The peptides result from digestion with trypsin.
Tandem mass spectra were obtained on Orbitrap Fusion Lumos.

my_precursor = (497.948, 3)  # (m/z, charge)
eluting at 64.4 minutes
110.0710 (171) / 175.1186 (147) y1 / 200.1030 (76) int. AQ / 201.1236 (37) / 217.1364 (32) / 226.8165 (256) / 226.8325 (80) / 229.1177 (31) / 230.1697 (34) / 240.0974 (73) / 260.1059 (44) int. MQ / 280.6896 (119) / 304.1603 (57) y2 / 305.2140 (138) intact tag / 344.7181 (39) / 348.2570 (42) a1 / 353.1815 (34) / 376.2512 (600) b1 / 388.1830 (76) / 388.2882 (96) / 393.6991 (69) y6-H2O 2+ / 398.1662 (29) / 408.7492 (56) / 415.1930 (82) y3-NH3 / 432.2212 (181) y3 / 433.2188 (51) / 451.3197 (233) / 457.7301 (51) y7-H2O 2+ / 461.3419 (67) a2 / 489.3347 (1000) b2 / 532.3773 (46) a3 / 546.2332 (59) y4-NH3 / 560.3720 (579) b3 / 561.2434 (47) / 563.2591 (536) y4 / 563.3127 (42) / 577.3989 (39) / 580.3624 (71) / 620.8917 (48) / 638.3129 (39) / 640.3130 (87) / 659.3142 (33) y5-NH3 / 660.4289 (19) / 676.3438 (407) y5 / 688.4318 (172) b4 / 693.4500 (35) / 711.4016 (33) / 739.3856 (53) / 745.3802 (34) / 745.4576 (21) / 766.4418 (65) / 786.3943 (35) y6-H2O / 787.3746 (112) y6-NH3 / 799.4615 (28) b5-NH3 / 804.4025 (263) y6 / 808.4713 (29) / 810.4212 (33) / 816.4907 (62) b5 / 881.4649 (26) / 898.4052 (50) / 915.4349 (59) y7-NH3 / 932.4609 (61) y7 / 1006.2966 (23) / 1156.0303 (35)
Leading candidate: [+304.2071]-ALAQQLMQER
Conf.: 99%
Modified residues: a TMTpro tag on the N-terminus; Elemental formula: C57[13C]7H111N17[15N]2O19S; Calculated monoisotopic mass: 1490.8200 Da; Share of listed intensity explained: 69%; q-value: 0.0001; Stretches of unproven order: none